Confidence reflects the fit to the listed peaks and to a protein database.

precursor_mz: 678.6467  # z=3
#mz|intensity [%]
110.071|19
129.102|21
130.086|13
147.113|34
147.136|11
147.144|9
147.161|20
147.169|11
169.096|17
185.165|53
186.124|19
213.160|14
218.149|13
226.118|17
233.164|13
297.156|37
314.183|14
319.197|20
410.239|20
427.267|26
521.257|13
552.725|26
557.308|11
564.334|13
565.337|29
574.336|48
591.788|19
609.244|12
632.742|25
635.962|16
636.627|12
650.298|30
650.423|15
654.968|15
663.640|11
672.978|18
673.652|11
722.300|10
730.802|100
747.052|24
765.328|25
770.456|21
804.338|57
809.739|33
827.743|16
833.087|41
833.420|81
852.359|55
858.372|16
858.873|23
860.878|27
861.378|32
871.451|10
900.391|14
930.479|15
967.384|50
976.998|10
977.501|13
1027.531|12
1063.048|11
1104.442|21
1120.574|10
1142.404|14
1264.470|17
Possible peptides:
1. AGK[Carbamidomethyl]LFPVC[Carbamidomethyl]HDSDESDTAK [uncertain]
2. [Carbamidomethyl]-AGKLFPVC[Carbamidomethyl]HDSDESDTAK [outside chance]
The peaks do not settle the modification site.
Peak identities for the leading candidate: imm. H = 110.071; y1-18 = 129.102; y1-17 = 130.086; y1 = 147.113; y2 = 218.149; b3-17 = 297.156; b3 = 314.183; y3 = 319.197; b4-17 = 410.239; b4 = 427.267; y5 = 521.257; y10^2 = 552.725; b5-17 = 557.308; b5 = 574.336; b10^2 = 591.788; internal PVC[Carbamidomethyl]HD = 609.244; y11^2 = 632.742; y16^3 = 635.962; y6 = 650.298; y17^3 = 654.968; y13^2 = 730.802; y7 = 765.328; b7 = 770.456; y14^2 = 804.338; y8 = 852.359; b15^2 = 858.372; b15^2 isotope = 858.873; y15^2 = 860.878; y15^2 isotope = 861.378; b8 = 930.479; y9 = 967.384; y10 = 1104.442; y11 = 1264.470

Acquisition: Biological source: Homo sapiens. Conditions of this sample: material: recombinant DNMT3A1 (1-427) in complex with H3Kc36me2 nucleosomes; treatment: EDC/sulfo-NHS cross-linking; extract: gel bands above DNMT3A1 1-427, tryptic digest. Digestion protease: trypsin. Spectrometer: Orbitrap Fusion Lumos.